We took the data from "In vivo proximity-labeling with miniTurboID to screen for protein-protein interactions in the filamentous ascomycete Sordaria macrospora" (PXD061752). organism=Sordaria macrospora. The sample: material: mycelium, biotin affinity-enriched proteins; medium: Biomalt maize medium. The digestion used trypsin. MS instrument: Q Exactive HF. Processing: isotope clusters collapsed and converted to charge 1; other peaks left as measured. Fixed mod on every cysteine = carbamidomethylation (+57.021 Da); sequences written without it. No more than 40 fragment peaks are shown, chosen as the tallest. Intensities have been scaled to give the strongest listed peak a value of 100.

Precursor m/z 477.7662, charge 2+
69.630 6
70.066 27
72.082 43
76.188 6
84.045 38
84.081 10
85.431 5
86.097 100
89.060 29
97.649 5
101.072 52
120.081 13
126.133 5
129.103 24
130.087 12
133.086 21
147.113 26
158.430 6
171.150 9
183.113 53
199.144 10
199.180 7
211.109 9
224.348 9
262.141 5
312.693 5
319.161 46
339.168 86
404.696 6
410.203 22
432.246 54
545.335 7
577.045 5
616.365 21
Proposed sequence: [-17.0265]-QVQAILGDK
Probability: 99%
Could also be: nothing close
Formula: C42H71N11O14; Mass error: -0.4 ppm; Species: Sordaria macrospora; Precursor neutral mass: 953.518 Da
Peak labels: 86.097: immonium L/I, 339.168: b3, 432.246: y4, 183.113: a2, 101.072: immonium Q, 319.161: y3, 72.082: immonium V, 84.045: a1, 147.113: y1, 129.103: y1-18, 410.203: b4, 616.365: y6, 130.087: y1-17, 84.081: immonium K-17, 211.109: b2, 545.335: y5, 262.141: y2